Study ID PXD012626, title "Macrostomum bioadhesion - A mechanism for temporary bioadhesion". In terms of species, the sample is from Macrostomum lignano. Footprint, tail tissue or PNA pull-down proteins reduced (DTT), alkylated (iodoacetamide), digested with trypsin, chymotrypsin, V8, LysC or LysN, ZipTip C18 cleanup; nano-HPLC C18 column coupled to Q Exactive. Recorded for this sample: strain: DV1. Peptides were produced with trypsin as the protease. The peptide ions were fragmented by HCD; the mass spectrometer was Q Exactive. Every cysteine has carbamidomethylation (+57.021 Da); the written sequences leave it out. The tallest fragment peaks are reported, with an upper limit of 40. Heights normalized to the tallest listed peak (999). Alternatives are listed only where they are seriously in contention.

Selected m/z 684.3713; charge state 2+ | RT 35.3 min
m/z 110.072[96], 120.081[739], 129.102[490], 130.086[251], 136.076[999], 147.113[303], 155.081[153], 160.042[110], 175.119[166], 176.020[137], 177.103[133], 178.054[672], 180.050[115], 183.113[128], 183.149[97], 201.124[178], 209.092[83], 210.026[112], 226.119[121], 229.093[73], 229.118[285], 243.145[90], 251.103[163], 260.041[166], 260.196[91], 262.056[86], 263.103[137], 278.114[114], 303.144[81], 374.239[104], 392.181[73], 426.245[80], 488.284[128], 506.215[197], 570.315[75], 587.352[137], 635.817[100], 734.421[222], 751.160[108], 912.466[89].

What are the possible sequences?
LDYNKFVNNIK, probability 0.99

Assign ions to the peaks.
120.081 [immonium F]; 129.102 [y1-H2O]; 130.086 [y1-NH3]; 136.076 [immonium Y]; 147.113 [y1]; 201.124 [a2]; 229.093 [int NN]; 229.118 [b2]; 243.145 [int NK]; 260.196 [y2]; 278.114 [int YN]; 374.239 [y3]; 392.181 [b3]; 488.284 [y4]; 570.315 [y9²⁺]; 587.352 [y5]; 734.421 [y6]

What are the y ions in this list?
y1, y2, y3, y4, y5, y6 and y9.

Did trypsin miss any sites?
Yes; the enzyme missed 1, after K5.

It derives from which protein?
Myosin regulatory light chain ef-hand protein (A0A1I8H173), residues 149 to 159; it is shared, with other genes numbering 2.